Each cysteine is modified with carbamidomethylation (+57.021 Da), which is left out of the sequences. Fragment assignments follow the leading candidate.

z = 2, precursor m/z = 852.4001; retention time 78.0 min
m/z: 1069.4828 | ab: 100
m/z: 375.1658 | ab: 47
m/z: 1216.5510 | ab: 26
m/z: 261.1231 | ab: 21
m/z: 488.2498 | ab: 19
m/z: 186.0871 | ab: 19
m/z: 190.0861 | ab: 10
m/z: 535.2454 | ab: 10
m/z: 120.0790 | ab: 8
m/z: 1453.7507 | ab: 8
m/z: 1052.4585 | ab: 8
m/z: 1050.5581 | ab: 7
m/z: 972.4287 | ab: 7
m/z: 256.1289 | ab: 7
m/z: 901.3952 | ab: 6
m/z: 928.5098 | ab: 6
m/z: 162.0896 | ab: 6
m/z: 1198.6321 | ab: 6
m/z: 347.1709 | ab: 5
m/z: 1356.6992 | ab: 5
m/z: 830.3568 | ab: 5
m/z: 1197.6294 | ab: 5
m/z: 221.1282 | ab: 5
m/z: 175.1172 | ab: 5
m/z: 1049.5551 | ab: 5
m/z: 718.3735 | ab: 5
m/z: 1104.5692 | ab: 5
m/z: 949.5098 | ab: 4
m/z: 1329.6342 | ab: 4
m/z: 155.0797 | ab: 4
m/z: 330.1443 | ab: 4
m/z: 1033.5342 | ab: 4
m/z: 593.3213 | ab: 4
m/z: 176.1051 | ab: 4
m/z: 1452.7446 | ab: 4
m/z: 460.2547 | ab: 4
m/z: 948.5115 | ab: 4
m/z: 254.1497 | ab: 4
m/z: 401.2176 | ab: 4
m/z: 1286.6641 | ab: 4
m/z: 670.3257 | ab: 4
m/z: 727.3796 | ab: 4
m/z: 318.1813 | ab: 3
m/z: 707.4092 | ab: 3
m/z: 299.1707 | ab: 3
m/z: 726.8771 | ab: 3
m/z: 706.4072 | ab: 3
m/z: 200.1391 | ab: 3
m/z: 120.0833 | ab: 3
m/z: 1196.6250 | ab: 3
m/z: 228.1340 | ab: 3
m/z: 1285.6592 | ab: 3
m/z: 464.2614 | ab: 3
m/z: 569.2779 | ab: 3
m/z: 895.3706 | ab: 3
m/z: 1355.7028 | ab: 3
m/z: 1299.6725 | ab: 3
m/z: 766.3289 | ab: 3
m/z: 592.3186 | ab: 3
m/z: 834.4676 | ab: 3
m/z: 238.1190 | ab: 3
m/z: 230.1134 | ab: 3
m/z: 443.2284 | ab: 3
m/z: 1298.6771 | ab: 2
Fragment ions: 175.1172 [y1] | 569.2779 [y5] | 670.3257 [y6] | 830.3568 [y7] | 901.3952 [y8] | 972.4287 [y9] | 1069.4828 [y10] | 535.2454 [y10++] | 1216.5510 [y11] | 1329.6342 [y12] | 190.0861 [b1] | 261.1231 [b2] | 375.1658 [b3] | 488.2498 [b4] | 1052.4585 [y10-NH3] | 162.0896 [a1] | 347.1709 [a3] | 460.2547 [a4] | 186.0871 [internal AN] | 200.1391 [internal NL-CO] | 228.1340 [internal NL] | 230.1134 [internal TGA] | 299.1707 [internal ANL] | 120.0790 [immonium F]
ID: (ac)-FANLFPAACTGAHER
Posterior probability: 99%
Mods: acetylation on the N-terminus | Elemental formula: C75H110N22O22S | Mass error: -1.7 ppm | From protein: Nucleoside diphosphate kinase 3 (NME3, Q13232) | Protein positions: 9-23 | Order not fixed by the main ion series: G11-E14

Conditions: Organism of origin: Homo sapiens. MS/MS fragmentation: HCD.